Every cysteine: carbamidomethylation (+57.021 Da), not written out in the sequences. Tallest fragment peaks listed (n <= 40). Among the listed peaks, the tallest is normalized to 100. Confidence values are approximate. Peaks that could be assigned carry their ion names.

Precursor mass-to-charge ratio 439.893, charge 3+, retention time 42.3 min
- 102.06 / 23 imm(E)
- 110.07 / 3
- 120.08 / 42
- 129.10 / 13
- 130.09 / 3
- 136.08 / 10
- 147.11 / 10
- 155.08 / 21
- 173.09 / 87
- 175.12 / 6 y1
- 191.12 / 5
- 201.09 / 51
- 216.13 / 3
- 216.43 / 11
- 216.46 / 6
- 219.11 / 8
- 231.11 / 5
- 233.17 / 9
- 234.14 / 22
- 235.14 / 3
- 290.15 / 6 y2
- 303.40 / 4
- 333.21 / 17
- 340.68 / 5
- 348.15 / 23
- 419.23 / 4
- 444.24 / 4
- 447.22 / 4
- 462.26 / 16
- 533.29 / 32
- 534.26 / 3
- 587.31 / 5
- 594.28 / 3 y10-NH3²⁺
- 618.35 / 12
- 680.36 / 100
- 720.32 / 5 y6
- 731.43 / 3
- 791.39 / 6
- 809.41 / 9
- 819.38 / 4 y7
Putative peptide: IQEKVDSIDDR, probability 0.90
Modified residues: none | Monoisotopic mass: 1316.6572 Da | Share of listed intensity explained: 8% | Taxon: Homo sapiens | Observed mass: 1316.657 Da | Residues whose order the peaks leave open: I1-K4, D6-D9

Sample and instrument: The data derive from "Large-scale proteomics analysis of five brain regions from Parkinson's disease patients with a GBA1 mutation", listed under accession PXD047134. The biological source of the sample is Homo sapiens. Recorded for this sample: material: brain tissue; clinical group: idiopathic Parkinson's disease. Proteins were subjected to digestion with trypsin. Which instrument and fragmentation? Q Exactive HF and HCD.